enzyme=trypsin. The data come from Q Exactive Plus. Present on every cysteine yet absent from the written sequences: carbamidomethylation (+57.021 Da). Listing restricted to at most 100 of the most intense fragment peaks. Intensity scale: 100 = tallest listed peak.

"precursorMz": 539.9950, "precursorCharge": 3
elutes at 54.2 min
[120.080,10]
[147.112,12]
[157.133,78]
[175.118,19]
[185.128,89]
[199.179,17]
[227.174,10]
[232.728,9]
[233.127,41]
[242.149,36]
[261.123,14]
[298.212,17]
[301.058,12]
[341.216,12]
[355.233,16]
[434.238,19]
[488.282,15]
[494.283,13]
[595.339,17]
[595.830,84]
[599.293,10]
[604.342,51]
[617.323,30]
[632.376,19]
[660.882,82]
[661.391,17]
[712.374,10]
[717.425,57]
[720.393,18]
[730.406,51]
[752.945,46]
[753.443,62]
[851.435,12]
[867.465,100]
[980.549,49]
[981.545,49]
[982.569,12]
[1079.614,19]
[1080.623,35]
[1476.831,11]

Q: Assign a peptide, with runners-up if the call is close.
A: IALLQVLHLEALER - 0.99

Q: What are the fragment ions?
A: a2 = 157.133; y1 = 175.118; b2 = 185.128; internal LL-CO = 199.179; internal LL = 227.174; internal LQ = 242.149; b3 = 298.212; internal LQV = 341.216; internal LLQ = 355.233; y7^2 = 434.238; y4 = 488.282; y10-H2O^2 = 595.339; y10-NH3^2 = 595.830; y10^2 = 604.342; y5 = 617.323; y11^2 = 660.882; y12^2 = 717.425; y6 = 730.406; y13^2 = 752.945; y13^2+i = 753.443; y7 = 867.465; y8 = 980.549; y8+i = 981.545; y9 = 1079.614

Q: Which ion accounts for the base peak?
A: m/z 867.465, ion y7, the last 7 residues (HLEALER), charge 1+.

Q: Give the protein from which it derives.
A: ER membrane protein complex subunit 2 (NEZAVI_LOCUS14590, A0A9P0HR06), residues 80 to 93.

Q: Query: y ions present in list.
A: y1, y4, y5, y6, y7, y8, y9, y10, y11, y12 and y13.

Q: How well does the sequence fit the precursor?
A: The mass error is +1.1 ppm, as the calculated m/z is 539.9944.